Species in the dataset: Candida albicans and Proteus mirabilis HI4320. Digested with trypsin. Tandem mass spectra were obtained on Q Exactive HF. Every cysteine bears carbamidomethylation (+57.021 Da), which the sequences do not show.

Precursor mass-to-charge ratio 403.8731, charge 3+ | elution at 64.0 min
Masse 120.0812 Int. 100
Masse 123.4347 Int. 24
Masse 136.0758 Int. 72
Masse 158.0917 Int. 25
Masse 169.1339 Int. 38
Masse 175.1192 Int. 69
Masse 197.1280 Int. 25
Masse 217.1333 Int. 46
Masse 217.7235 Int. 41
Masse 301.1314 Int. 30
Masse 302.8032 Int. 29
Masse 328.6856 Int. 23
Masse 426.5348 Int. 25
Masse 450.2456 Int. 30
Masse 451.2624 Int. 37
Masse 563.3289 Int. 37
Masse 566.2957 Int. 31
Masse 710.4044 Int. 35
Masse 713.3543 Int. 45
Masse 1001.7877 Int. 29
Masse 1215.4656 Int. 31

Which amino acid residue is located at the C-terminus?
R (arginine).

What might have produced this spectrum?
PVYHFDLYR
Assignment confidence: very high
Competing matches: n/a

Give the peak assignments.
120.0812 imm F; 136.0758 imm Y; 158.0917 y1-NH3+; 169.1339 a2+; 175.1192 y1+; 197.1280 b2+; 301.1314 internal-YH; 451.2624 y3+; 566.2957 y4+; 713.3543 y5+

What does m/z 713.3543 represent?
m/z 713.3543 is labelled y5+, which refers to the last 5 residues (FDLYR), charge 1+.

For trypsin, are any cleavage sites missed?
Zero.

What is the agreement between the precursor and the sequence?
Taking 403.8732 as the calculated m/z, the error equals -0.3 ppm.